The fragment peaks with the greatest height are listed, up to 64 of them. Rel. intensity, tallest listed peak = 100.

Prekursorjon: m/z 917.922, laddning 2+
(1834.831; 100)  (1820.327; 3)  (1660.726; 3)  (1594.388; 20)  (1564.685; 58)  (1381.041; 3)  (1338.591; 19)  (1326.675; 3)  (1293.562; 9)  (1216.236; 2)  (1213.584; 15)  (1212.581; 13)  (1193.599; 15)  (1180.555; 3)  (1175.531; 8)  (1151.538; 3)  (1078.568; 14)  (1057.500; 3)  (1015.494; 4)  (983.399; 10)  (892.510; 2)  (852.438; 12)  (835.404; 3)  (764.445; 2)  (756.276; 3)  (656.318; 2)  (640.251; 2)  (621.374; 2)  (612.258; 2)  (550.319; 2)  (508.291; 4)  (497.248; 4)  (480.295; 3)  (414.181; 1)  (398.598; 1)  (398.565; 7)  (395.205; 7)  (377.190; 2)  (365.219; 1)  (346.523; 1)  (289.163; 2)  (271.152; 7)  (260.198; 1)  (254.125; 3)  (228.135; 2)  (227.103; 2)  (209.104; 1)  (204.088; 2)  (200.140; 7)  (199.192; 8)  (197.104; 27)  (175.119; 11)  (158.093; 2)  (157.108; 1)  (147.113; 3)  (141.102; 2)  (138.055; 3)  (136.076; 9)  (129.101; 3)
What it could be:
  [Carbamidomethyl]-GRPEYC[Carbamidomethyl]YPVNFYGR (70%)
  none of these (30%)
Fragment ions: 175.119: y1; 395.205: y3; 656.318: y5; 852.438: y7; 1015.494: y8; 1175.531: y9; 1338.591: y10; 1564.685: y12; 271.152: b2; 497.248: b4; 983.399: b7; 1293.562: b10; 1660.726: b13; 157.108: y1-H2O; 158.093: y1-NH3; 377.190: y3-H2O; 835.404: y7-NH3; 254.125: b2-NH3; 1834.831: prec; 136.076: imm(Y)

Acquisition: In terms of species, the sample is from Schistosoma mansoni. Sample details: material: esophageal fragment; time: adult, 45 days after mouse infection. The sample was digested using trypsin.